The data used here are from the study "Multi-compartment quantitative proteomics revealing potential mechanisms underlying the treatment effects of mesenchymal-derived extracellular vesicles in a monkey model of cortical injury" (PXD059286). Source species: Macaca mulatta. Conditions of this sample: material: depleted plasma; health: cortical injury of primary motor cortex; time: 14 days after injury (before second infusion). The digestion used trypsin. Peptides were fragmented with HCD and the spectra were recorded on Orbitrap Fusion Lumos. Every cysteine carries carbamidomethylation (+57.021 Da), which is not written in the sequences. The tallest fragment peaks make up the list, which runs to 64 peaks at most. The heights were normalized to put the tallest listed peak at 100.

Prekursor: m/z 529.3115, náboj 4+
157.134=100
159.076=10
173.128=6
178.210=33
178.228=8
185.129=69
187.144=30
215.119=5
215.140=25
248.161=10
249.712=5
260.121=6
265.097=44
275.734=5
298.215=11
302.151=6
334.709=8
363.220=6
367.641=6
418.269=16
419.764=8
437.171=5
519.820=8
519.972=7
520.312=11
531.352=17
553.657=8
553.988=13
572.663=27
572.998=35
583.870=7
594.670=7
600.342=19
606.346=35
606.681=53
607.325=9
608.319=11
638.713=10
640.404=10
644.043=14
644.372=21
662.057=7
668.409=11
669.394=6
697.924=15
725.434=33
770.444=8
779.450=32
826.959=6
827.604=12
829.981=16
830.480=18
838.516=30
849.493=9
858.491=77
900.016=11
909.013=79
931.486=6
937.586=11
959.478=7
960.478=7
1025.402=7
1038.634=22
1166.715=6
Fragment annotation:
| m/z | ion |
|---|---|
| 157.134 | a2 |
| 159.076 | internal TG |
| 185.129 | b2 |
| 187.144 | internal IT-CO |
| 215.140 | internal IT |
| 248.161 | y2 |
| 298.215 | b3 |
| 334.709 | y6^2 |
| 363.220 | y7^2 |
| 418.269 | y4 |
| 419.764 | y8^2 |
| 437.171 | internal GTYD |
| 519.820 | y10^2 |
| 519.972 | y14^3 |
| 531.352 | y5 |
| 553.657 | y15^3 |
| 553.988 | y15^3 13C |
| 572.663 | y16^3 |
| 572.998 | y16^3 13C |
| 583.870 | y11^2 |
| 606.346 | y17^3 |
| 606.681 | y17^3 13C |
| 640.404 | y12^2 |
| 644.043 | y18^3 |
| 644.372 | y18^3 13C |
| 668.409 | y6 |
| 697.924 | y13^2 |
| 725.434 | y7 |
| 770.444 | y14-H2O^2 |
| 779.450 | y14^2 |
| 829.981 | y15^2 |
| 830.480 | y15^2 13C |
| 838.516 | y8 |
| 849.493 | y16-H2O^2 |
| 858.491 | y16^2 |
| 900.016 | y17-H2O^2 |
| 909.013 | y17^2 |
| 937.586 | y9 |
| 1038.634 | y10 |
Assignment: LAITGTYDLKTVLGHLGITK
Confidence in the match: very high
PTMs: none
Monoisotopic mass: 2113.2147 Da
Mass error: +1.0 ppm
Explained intensity: 79%
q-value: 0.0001
Observed mass: 2113.217 Da